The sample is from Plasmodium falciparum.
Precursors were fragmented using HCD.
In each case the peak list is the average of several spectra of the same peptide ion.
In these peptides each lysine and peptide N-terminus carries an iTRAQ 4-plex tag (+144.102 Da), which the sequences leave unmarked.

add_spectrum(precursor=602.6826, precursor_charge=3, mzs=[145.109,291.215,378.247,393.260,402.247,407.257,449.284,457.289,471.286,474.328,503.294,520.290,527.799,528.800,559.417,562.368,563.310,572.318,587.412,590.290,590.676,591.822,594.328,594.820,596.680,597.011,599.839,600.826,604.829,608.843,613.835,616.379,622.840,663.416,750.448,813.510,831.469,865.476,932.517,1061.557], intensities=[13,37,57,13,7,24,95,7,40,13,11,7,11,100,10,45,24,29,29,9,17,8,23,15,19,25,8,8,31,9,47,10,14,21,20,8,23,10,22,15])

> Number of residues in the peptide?
13 residues long.

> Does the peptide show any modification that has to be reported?
Negative.

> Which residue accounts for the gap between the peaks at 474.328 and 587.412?
Here the gap is 113.084, a match for leucine or isoleucine (L/I) with its residue mass of 113.084.

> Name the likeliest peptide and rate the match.
GKLPEQDSTIASK
Match confidence: high

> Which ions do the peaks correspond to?
y1 = 291.215, y2 = 378.247, y3 = 449.284, y4 = 562.368, y5 = 663.416, y6 = 750.448, y7 = 865.476, b2 = 474.328, b3 = 587.412, b5 = 813.510, b5++ = 407.257, b6++ = 471.286, b7++ = 528.800, b8++ = 572.318, b9++ = 622.840, b7-NH3++ = 520.290, b8-H2O++ = 563.310, b9-H2O++ = 613.835, a3 = 559.417, p-H2O+++ = 596.680, p-NH3+++ = 597.011, cleaved tag = 145.109

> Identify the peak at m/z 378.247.
For m/z 378.247, the assignment is y2: the last 2 residues (SK), charge 1+.

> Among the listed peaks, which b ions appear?
b2, b3, b5, b6, b7, b8 and b9.

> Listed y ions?
y1, y2, y3, y4, y5, y6 and y7.